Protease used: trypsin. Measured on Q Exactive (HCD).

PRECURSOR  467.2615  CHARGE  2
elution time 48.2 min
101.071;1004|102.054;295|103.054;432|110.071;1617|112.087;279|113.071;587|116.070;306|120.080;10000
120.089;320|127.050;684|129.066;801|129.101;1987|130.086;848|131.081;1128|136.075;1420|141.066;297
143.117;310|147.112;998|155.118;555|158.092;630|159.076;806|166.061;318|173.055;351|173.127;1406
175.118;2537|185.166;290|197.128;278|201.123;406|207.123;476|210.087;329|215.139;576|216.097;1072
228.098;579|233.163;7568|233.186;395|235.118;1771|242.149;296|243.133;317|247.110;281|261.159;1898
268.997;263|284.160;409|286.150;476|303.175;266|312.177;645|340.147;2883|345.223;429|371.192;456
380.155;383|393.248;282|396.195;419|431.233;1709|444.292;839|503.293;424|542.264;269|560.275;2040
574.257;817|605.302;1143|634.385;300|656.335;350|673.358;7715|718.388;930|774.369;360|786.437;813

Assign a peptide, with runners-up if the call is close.
FILEQQR 99%

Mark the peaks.
mz,ion
101.071,Imm-Q
102.054,Imm-E
112.087,Imm-R-17
120.080,Imm-F
158.092,y1-17
175.118,y1
215.139,LE-28 internal
233.163,a2
243.133,LE internal
261.159,b2
286.150,y2-17
303.175,y2
371.192,LEQ internal
431.233,y3
542.264,y4-18
560.275,y4
656.335,y5-17
673.358,y5
786.437,y6

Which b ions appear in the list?
b2.

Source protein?
Fructose-1,6-bisphosphatase (DASC09_026100, A0AAV5QLR1, Saccharomycopsis crataegensis), residues 24 to 30.

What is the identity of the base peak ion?
m/z 120.080, ion Imm-F, the immonium ion of phenylalanine.

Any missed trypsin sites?
There are none.